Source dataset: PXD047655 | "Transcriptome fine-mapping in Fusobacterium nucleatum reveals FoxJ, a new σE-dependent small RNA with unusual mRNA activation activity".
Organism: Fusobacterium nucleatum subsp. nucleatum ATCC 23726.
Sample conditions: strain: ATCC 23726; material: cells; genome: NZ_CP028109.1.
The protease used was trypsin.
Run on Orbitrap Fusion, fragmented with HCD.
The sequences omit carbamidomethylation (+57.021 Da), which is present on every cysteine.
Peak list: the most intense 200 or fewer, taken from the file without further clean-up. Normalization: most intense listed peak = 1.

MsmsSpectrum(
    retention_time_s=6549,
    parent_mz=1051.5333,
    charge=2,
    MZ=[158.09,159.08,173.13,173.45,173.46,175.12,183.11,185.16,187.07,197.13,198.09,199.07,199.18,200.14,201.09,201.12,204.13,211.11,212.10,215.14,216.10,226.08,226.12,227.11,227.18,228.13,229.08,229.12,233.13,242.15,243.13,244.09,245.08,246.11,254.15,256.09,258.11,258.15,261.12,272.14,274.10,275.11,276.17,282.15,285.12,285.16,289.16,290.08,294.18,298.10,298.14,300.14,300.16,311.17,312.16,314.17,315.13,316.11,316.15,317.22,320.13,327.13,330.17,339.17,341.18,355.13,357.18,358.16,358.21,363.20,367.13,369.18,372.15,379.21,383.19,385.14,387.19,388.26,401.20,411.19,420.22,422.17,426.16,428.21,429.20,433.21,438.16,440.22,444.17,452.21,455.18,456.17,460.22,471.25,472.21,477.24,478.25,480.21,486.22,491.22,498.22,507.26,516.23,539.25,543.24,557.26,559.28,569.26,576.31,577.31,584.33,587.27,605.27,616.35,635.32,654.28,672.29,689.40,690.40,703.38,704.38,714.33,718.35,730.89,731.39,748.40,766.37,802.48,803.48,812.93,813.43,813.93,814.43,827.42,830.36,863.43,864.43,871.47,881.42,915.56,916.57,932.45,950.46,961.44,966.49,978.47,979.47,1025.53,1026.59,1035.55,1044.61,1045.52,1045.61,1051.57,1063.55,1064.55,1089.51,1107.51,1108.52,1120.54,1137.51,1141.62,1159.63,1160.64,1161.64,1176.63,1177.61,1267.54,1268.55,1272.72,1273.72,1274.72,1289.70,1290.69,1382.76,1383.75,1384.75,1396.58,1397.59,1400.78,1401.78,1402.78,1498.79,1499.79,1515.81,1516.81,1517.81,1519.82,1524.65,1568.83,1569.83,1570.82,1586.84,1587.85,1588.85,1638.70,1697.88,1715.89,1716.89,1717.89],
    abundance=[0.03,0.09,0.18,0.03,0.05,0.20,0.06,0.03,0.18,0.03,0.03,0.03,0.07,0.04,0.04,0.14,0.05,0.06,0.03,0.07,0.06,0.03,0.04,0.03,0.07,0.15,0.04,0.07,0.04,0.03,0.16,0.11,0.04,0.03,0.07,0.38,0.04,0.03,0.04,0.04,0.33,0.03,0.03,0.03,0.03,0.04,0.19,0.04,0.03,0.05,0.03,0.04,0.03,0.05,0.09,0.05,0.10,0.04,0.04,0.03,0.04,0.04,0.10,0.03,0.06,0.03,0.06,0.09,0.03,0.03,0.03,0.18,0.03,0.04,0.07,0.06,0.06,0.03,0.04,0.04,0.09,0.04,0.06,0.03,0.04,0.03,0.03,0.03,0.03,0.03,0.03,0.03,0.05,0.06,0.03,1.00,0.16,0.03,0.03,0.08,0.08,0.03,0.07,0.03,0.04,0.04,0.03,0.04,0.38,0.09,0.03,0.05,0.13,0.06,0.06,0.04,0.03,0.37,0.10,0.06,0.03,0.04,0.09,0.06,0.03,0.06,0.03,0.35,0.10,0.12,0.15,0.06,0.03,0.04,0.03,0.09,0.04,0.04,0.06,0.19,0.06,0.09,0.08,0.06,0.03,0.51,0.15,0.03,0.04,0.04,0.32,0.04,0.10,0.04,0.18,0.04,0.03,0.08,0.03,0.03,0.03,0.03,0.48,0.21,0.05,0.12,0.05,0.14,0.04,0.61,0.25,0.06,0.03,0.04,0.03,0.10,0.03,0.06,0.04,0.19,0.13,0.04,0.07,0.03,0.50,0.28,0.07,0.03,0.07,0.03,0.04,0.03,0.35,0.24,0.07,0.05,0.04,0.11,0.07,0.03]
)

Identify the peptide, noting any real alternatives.
DASLEAN[Deamidated]QIDEILLVGGSTR - almost certain

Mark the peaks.
y1 at 175.12, y2 at 276.17, y3 at 363.20, y4 at 420.22, y5 at 477.24, y6 at 576.31, y7 at 689.40, y8 at 802.48, y9 at 915.56, y10 at 1044.61, y11 at 1159.63, y12 at 1272.72, y13 at 1400.78, y14 at 1515.81, y15 at 1586.84, y16 at 1715.89, b2 at 187.07, b3 at 274.10, b4 at 387.19, b5 at 516.23, b6 at 587.27, b8 at 830.36, y1-NH3 at 158.09, y5-NH3 at 460.22, y6-NH3 at 559.28, y10-H2O at 1026.59, y11-H2O at 1141.62, y13-H2O at 1382.76, y13-NH3 at 1383.75, y14-NH3 at 1498.79, y15-H2O at 1568.83, y16-H2O at 1697.88, b3-H2O at 256.09, b4-H2O at 369.18, b5-H2O at 498.22, b6-H2O at 569.26, a2 at 159.08, a3 at 246.11, int SL-CO at 173.13, int SL-H2O at 183.11, int IL-CO at 199.18, int EA at 201.09, int SL at 201.12, int LE-CO at 215.14, int N[Deamidated]Q-CO at 216.10, int IL at 227.18, int ID at 229.12, int QI at 242.15, int LE at 243.13, int N[Deamidated]Q at 244.09, int DE at 245.08, int EAN[Deamidated]-H2O at 298.10, int SLE-H2O at 312.16, int LEA at 314.17, int AN[Deamidated]Q at 315.13, int EAN[Deamidated] at 316.11, int SLE at 330.17, int N[Deamidated]QI at 357.18, int IDE at 358.16, int ASLE at 401.20, int AN[Deamidated]QI at 428.21, int LEAN[Deamidated] at 429.20, int EAN[Deamidated]Q at 444.17, int IDEI at 471.25, int N[Deamidated]QID at 472.21, int QIDE at 486.22, b3 13C at 275.11, y5 13C at 478.25, y6 13C at 577.31, y7 13C at 690.40, y8 13C at 803.48, y9 13C at 916.57, y10 13C at 1045.61, y11 13C at 1160.64, y11 13C2 at 1161.64, y12 13C at 1273.72, y12 13C2 at 1274.72, y13-NH3 13C at 1384.75, y13 13C at 1401.78, y13 13C2 at 1402.78, y14-NH3 13C at 1499.79, y14 13C at 1516.81, y14 13C2 at 1517.81, y15-H2O 13C at 1569.83, y15 13C at 1587.85, y15 13C2 at 1588.85, y16 13C at 1716.89, y16 13C2 at 1717.89

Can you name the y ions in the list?
y1, y2, y3, y4, y5, y6, y7, y8, y9, y10, y11, y12, y13, y14, y15 and y16.

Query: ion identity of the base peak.
That peak, m/z 477.24, is y5: the last 5 residues (GGSTR), charge 1+.

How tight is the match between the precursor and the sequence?
The deviation from the calculated m/z of 1051.5342 is -0.9 ppm.